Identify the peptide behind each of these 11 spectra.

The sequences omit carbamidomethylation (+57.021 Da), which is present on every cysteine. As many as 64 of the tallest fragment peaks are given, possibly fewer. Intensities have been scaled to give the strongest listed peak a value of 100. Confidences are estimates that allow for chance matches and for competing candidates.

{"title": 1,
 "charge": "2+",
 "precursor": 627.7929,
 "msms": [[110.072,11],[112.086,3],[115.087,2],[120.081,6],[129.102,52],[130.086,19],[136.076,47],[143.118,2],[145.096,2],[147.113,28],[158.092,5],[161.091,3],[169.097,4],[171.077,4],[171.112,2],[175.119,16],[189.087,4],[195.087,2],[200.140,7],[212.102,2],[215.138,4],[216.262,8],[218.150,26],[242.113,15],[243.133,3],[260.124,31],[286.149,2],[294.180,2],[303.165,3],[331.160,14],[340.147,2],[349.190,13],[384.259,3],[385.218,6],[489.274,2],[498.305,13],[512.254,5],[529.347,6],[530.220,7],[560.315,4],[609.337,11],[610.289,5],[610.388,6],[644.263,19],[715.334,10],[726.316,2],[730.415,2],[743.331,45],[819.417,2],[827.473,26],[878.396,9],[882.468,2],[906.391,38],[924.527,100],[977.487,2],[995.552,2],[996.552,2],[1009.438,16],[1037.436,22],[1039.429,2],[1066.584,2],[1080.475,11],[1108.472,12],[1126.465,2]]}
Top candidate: [+42.0106]-SREDNVYMAK
Match probability: 0.99
Molecular formula: C52H83N15O19S
Monoisotopic mass: 1253.5710 Da
Order taken from the database: S1-R2, E3-D4
Identified fragments:
129.102	y1-H2O
136.076	immonium Y
743.331	b6
906.391	b7
147.113	y1
218.150	y2
1037.436	b8
130.086	y1-NH3
644.263	b5
1009.438	a8
349.190	y3
1108.472	b9
1080.475	a9
715.334	a6
878.396	a7
530.220	b4
200.140	y2-H2O
512.254	y4
112.086	immonium R-NH3
286.149	b2

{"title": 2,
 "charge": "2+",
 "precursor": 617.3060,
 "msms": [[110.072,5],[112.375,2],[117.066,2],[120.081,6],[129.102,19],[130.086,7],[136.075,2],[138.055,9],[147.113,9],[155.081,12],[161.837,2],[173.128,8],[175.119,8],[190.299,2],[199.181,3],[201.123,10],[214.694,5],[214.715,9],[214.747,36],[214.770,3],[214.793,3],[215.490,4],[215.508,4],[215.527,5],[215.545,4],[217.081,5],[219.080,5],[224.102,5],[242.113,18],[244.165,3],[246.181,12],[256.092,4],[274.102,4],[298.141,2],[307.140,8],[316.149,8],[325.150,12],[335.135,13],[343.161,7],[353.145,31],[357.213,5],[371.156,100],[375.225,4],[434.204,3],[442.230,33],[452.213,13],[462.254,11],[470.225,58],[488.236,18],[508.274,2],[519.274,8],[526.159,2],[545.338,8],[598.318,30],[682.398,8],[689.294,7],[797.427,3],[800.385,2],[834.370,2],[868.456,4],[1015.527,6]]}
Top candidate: AM[+15.9949]FADHGTVLR
Match probability: 0.90
Molecular formula: C53H84N16O16S
Monoisotopic mass: 1232.5972 Da
Order taken from the database: A1-M2, G7-L10
Identified fragments:
155.081	b2-CH4SO
682.398	y6
175.119	y1
545.338	y5
1015.527	y9
120.081	immonium F
110.072	immonium H
219.080	b2
868.456	y8
797.427	y7
508.274	y9++

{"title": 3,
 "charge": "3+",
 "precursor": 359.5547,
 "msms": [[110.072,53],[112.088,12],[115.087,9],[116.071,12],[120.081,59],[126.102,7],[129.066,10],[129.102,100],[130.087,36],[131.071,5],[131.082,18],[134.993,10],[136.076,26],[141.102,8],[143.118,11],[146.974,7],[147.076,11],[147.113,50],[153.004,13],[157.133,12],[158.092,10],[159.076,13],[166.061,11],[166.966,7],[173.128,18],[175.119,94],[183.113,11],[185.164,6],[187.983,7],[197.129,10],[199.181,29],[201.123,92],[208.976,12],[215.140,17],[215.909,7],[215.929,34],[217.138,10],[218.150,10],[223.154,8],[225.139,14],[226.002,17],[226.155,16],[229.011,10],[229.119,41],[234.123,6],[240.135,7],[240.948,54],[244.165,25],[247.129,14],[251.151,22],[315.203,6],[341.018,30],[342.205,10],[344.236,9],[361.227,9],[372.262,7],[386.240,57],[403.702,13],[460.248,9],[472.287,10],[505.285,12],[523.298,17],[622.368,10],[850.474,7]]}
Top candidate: ILDIVHPAAK
Match probability: 0.99
Molecular formula: C50H85N13O13
Monoisotopic mass: 1075.6390 Da
Order taken from the database: P7-A8
Identified fragments:
129.102	y1-H2O
201.123	y2-NH3
386.240	y4
110.072	immonium H
147.113	y1
130.087	y1-NH3
199.181	a2
523.298	y5
218.150	y2
622.368	y6
342.205	b3
240.135	internal PAA
850.474	y8

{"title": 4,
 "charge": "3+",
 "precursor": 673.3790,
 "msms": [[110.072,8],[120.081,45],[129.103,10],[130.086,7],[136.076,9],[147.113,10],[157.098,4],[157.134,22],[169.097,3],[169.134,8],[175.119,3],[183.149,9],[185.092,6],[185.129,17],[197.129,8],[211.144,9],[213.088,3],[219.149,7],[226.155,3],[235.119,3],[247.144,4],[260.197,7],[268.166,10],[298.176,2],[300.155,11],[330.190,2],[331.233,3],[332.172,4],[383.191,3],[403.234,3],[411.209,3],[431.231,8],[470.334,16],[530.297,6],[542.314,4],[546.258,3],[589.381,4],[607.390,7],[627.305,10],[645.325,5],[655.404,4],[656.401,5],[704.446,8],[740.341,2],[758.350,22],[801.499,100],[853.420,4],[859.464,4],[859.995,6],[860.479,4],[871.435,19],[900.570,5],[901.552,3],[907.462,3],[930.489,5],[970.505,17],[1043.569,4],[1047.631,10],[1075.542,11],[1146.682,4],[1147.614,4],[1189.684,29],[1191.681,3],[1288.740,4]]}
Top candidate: LADPLGYVPKEDILYAIK
Match probability: 0.90
Molecular formula: C96H152N20O27
Monoisotopic mass: 2017.1136 Da
Order taken from the database: L1-A2, P4-Y7, P9-Y15
Identified fragments:
1189.684	y10
157.134	a2
185.129	b2
300.155	b3
268.166	internal PLG
129.103	y1-H2O
147.113	y1
136.076	immonium Y
431.231	internal PLGY
260.197	y2
130.086	y1-NH3
530.297	internal PLGYV
859.995	y15++
1288.740	y11
383.191	internal DPLG
331.233	y3
Likely also present: SPLSGGQMLVFVPPHPLIK (3+), giving b2 185.092, b3 298.176, y4 470.334, y5 607.390, y6 704.446, b8 758.350, y7 801.499, b9 871.435, y8 900.570, b10 970.505, y9 1047.631

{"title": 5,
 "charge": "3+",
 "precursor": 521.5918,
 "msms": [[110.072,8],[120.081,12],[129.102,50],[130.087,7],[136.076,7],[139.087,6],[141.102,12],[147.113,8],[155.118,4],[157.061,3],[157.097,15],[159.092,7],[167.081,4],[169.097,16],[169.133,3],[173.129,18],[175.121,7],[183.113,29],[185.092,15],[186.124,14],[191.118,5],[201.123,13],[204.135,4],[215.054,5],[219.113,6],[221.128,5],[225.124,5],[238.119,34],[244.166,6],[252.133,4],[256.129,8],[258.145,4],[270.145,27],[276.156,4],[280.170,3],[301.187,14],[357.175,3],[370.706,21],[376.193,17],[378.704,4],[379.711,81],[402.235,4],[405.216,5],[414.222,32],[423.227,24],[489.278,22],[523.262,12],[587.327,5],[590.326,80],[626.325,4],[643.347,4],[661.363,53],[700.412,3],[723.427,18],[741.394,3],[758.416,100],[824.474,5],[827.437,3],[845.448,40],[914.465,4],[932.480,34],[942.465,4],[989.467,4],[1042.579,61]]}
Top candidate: GKTTWDTFSHTPGK
Match probability: 0.90
Molecular formula: C70H103N19O22
Monoisotopic mass: 1561.7525 Da
Order taken from the database: G1-K2, T3-W5, D6-F8, S9-H10
Identified fragments:
129.102	y1-H2O
270.145	b3-NH3
169.097	b2-NH3
301.187	y3
186.124	b2
120.081	immonium F
147.113	y1
110.072	immonium H
159.092	immonium W
130.087	y1-NH3
989.467	y9
402.235	y4
626.325	y6
204.135	y2

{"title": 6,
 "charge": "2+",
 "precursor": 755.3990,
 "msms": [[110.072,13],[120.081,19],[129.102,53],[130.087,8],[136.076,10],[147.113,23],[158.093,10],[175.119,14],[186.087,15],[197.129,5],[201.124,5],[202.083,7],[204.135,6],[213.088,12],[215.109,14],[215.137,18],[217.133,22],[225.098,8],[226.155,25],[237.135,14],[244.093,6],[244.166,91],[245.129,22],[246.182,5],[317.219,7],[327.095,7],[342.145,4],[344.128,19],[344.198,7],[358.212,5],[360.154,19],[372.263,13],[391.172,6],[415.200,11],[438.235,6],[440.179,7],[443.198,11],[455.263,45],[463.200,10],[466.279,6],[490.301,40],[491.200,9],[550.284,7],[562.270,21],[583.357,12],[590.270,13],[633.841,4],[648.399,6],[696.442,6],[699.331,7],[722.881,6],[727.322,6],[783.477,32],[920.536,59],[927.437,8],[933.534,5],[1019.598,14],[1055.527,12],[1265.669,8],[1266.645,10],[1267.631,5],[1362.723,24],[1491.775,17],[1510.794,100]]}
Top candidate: FPDMVHSLKPNPK
Match probability: 0.99
Molecular formula: C69H108N18O18S
Monoisotopic mass: 1508.7810 Da
Order taken from the database: none
Identified fragments:
244.166	y2
920.536	y8
129.102	y1-H2O
455.263	y4
783.477	y7
226.155	y2-H2O
1362.723	y12
147.113	y1
245.129	b2
217.133	a2
562.270	a5
120.081	immonium F
360.154	b3
344.128	internal PDM
237.135	internal VH
1019.598	y9
590.270	b5
110.072	immonium H
583.357	y5
213.088	internal PD
1055.527	b9
443.198	internal PDMV
1266.645	b11
463.200	a4
491.200	b4
927.437	b8
1265.669	y11
130.087	y1-NH3
225.098	internal HS
699.331	a6
727.322	b6
438.235	y4-NH3
466.279	internal HSLK
696.442	y6
358.212	y3
201.124	internal SL
342.145	b3-H2O

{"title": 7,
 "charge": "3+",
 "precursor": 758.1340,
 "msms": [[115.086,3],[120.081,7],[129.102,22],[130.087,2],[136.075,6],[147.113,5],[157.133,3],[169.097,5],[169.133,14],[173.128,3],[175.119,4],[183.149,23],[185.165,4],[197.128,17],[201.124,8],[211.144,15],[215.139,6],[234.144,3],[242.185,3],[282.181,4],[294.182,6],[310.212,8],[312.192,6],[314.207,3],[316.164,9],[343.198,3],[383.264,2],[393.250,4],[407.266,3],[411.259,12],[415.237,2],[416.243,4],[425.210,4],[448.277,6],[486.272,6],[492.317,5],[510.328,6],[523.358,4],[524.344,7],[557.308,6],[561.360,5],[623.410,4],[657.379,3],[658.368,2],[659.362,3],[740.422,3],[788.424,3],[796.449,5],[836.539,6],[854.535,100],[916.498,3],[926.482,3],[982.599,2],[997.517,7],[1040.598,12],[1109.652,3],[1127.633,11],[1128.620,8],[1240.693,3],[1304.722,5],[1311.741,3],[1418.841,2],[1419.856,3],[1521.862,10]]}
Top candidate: VPITVIKPIALSGEPPVLTLSK
Match probability: 0.99
Molecular formula: C107H186N24O29
Monoisotopic mass: 2271.3818 Da
Order taken from the database: V1-P2, K7-I9, A10-L11, G13-E14, P15-V17, T19-L20
Identified fragments:
854.535	y8
183.149	internal PI-CO
129.102	y1-H2O
197.128	b2
211.144	internal PI
169.133	a2
1040.598	y10
411.259	b4
1127.633	y11
201.124	internal TV
310.212	b3
524.344	internal PITVI
294.182	internal PPV
448.277	y4
215.139	internal IT
510.328	b5
312.192	internal PIT
147.113	y1
561.360	y5
492.317	b5-H2O
393.250	b4-H2O
623.410	b6
282.181	internal PIA
407.266	internal PPVL
234.144	y2
242.185	internal IK
314.207	internal ITV
1311.741	y13
173.128	internal TV-CO
130.087	y1-NH3
383.264	a4

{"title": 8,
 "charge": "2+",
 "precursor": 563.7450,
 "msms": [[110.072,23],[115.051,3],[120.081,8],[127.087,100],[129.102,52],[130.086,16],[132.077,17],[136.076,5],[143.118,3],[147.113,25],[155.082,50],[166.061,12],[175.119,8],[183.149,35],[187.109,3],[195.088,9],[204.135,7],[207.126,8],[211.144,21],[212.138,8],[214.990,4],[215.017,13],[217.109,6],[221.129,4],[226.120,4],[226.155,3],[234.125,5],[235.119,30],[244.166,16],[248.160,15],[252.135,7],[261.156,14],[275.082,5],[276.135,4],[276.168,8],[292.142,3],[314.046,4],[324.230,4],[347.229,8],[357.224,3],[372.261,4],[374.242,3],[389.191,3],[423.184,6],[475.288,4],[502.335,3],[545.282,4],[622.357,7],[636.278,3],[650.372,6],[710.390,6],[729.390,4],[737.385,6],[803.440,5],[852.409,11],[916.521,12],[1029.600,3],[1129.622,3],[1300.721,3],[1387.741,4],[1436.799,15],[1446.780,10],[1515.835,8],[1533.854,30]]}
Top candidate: NCDDFQVTK
Match probability: 0.90
Molecular formula: C46H71N13O18S
Monoisotopic mass: 1125.4761 Da
Order taken from the database: N1-C2
Identified fragments:
129.102	y1-H2O
147.113	y1
130.086	y1-NH3
248.160	y2
852.409	y7
347.229	y3
120.081	immonium F
622.357	y5
737.385	y6
275.082	b2
475.288	y4

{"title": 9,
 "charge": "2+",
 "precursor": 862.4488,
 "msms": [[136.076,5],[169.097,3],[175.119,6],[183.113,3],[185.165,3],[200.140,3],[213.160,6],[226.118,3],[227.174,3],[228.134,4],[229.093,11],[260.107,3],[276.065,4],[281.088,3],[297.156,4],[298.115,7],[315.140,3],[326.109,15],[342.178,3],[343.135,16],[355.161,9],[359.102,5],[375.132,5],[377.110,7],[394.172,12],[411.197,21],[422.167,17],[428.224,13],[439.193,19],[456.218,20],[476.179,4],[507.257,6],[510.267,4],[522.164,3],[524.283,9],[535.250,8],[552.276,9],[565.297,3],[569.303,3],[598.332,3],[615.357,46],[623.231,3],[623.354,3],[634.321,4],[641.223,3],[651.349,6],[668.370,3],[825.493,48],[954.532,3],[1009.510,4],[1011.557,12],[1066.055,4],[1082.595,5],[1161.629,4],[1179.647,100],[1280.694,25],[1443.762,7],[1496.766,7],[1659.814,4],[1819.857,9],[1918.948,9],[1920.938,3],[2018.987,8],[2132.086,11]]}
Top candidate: NLNNLVHLDLKDCR
Match probability: 0.90
Molecular formula: C72H122N24O23S
Monoisotopic mass: 1722.8835 Da
Order taken from the database: N1-L2, H7-C13
Identified fragments:
456.218	b4
439.193	b4-NH3
428.224	a4
552.276	b5-NH3
1496.766	y12
175.119	y1
651.349	b6-NH3
228.134	b2
569.303	b5
565.297	b10-NH3++
200.140	a2
342.178	b3
668.370	b6

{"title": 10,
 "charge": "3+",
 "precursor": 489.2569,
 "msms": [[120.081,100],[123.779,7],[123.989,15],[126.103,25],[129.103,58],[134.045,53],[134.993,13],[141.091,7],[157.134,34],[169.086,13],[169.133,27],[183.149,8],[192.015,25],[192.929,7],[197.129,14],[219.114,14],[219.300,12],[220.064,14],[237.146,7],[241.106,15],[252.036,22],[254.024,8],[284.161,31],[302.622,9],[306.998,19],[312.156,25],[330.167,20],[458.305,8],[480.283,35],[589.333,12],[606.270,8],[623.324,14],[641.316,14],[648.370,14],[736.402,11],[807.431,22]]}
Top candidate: AIKFEFAPVDTID
Match probability: 0.90
Molecular formula: C69H104N14O21
Monoisotopic mass: 1464.7500 Da
Order taken from the database: A1-I2, K3-E5, P8-I12
Identified fragments:
120.081	immonium F
134.045	y1
157.134	a2
312.156	internal PVD
807.431	b7
330.167	y3-H2O
641.316	y11++
589.333	b5
736.402	b6

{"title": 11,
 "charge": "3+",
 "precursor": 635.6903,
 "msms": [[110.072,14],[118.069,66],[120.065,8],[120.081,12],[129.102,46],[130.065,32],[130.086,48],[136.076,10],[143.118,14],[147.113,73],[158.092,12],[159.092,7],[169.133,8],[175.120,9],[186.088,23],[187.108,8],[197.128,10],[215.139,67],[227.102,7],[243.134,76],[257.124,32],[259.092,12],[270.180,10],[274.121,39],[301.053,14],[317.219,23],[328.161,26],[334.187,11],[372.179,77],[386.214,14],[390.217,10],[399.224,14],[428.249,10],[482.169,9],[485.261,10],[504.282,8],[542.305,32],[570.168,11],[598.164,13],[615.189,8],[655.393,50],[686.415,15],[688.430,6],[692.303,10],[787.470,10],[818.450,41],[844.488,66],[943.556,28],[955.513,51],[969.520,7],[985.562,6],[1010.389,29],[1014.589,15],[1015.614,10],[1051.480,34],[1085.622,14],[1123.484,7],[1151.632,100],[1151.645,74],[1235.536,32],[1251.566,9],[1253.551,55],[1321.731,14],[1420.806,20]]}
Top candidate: IEELVGIPVHYIGVGPGR
Match probability: 0.99
Molecular formula: C88H141N23O24
Monoisotopic mass: 1904.0520 Da
Order taken from the database: I1-E2, G6-I7, P8-V9, G15-G17
Identified fragments:
1151.632	y11
372.179	b3
243.134	b2
215.139	a2
955.513	y9
655.393	y7
818.450	y8
542.305	y6
1420.806	b13
110.072	immonium H
1321.731	y13
386.214	y4
399.224	internal ELVG
158.092	y1-NH3
334.187	internal PVH
485.261	b4
270.180	internal LVG
136.076	immonium Y
175.120	y1

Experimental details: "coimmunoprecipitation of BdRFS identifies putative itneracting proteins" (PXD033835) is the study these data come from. The sample analysed here came from Brachypodium distachyon. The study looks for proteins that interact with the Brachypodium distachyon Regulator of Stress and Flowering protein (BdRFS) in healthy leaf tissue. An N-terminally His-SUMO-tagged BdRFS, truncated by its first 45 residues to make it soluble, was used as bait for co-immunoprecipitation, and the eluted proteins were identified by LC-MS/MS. Co-IP eluates run briefly on 12.5% SDS-PAGE, excised as single band, reduced, alkylated, in-gel trypsin digested; nanoLC on C18 PepMap 25 cm, 30 min gradient; Q Exactive HF-X top-15 DDA with HCD. The sample was digested using trypsin. Where isotope peaks gave a fragment's charge, it was converted to its singly charged m/z.